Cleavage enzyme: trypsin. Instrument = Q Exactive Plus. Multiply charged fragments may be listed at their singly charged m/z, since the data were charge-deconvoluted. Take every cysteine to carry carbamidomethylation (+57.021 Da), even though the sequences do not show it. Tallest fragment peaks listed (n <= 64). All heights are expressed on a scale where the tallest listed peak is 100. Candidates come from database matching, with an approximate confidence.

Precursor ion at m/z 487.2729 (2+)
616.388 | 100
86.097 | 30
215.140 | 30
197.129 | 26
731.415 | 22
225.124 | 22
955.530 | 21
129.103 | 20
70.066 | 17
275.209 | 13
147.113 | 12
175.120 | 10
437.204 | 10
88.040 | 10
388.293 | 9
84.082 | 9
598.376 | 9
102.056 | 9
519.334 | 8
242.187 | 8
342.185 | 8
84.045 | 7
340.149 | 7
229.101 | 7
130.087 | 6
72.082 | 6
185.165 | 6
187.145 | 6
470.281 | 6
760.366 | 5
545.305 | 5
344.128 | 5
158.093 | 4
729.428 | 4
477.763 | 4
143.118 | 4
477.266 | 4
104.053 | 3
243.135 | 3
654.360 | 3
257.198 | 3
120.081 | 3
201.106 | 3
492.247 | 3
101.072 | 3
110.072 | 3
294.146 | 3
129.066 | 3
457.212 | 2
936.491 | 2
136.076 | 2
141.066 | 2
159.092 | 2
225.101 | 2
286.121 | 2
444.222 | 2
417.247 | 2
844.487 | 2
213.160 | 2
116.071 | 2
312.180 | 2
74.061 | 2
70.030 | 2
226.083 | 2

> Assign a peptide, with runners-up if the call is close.
1. ELDPMLKK, 0.99

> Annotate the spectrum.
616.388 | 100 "y_5"
86.097 | 30 "immonium L/I"
215.140 | 30 "a_2"
197.129 | 26 "?"
731.415 | 22 "y_6"
225.124 | 22 "b_2-H2O"
955.530 | 21 "?"
129.103 | 20 "y_1-H2O"
70.066 | 17 "immonium P"
275.209 | 13 "y_2"
147.113 | 12 "y_1"
175.120 | 10 "?"
437.204 | 10 "b_4-H2O"
88.040 | 10 "immonium D"
388.293 | 9 "y_3"
84.082 | 9 "immonium K-NH3"
598.376 | 9 "?"
102.056 | 9 "a_1"
519.334 | 8 "y_4"
242.187 | 8 "internal LK"
342.185 | 8 "internal PML"
84.045 | 7 "immonium E-H2O"
340.149 | 7 "b_3-H2O"
229.101 | 7 "internal PM"
130.087 | 6 "y_1-NH3"
72.082 | 6 "?"
185.165 | 6 "?"
187.145 | 6 "?"
470.281 | 6 "internal PMLK"
760.366 | 5 "?"
545.305 | 5 "?"
344.128 | 5 "internal DPM"
158.093 | 4 "?"
729.428 | 4 "?"
477.763 | 4 "?"
143.118 | 4 "?"
477.266 | 4 "?"
104.053 | 3 "immonium M"
243.135 | 3 "b_2"
654.360 | 3 "?"
257.198 | 3 "y_2-H2O"
120.081 | 3 "?"
201.106 | 3 "internal PM-CO"
492.247 | 3 "?"
101.072 | 3 "?"
110.072 | 3 "?"
294.146 | 3 "?"
129.066 | 3 "?"
457.212 | 2 "internal LDPM"
936.491 | 2 "?"
136.076 | 2 "?"
141.066 | 2 "?"
159.092 | 2 "?"
225.101 | 2 "?"
286.121 | 2 "?"
444.222 | 2 "?"
417.247 | 2 "?"
844.487 | 2 "?"
213.160 | 2 "?"
116.071 | 2 "?"
312.180 | 2 "?"
74.061 | 2 "?"
70.030 | 2 "?"
226.083 | 2 "?"